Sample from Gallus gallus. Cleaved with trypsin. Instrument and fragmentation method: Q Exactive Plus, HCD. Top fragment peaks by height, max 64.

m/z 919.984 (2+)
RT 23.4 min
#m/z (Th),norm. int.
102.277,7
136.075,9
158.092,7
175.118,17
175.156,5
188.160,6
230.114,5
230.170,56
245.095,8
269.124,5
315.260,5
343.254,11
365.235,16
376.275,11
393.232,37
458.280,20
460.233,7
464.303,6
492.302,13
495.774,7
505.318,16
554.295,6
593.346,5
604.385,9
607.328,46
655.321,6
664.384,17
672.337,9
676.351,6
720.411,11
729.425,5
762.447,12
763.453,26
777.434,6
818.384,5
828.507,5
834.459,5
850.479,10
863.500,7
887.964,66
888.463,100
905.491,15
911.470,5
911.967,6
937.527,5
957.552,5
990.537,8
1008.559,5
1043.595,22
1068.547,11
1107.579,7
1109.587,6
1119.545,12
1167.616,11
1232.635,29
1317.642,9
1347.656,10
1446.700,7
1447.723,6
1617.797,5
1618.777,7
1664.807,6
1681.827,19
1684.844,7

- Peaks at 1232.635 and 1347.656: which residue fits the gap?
  The interval measures 115.021 and matches aspartate (D), residue mass 115.027.

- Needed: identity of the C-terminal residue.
  Residue: arginine (R).

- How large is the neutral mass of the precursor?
  1837.953 Da, found by subtracting 1.00728 from the m/z and multiplying the difference by 2.

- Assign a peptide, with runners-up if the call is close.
  [TMT6plex]-YVDLGGAYVGPTQNR
ID confidence: secure, 99%

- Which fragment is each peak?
  136.075: imm. Y; 158.092: y1-17; 175.118: y1; 230.170: tag ion; 365.235: a1; 393.232: b1; 464.303: a2; 492.302: b2; 607.328: b3; 655.321: y6-17; 672.337: y6; 720.411: b4; 777.434: b5; 834.459: b6; 905.491: b7; 911.470: precursor-17(2+); 911.967: precursor-17(2+) iso1; 1068.547: b8; 1119.545: y11; 1167.616: b9; 1232.635: y12; 1347.656: y13

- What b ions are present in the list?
  b1, b2, b3, b4, b5, b6, b7, b8 and b9.

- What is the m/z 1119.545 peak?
  Peak at m/z 1119.545, assigned y11: the last 11 residues (GGAYVGPTQNR), charge 1+.

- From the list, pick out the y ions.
  y1, y6, y11, y12 and y13.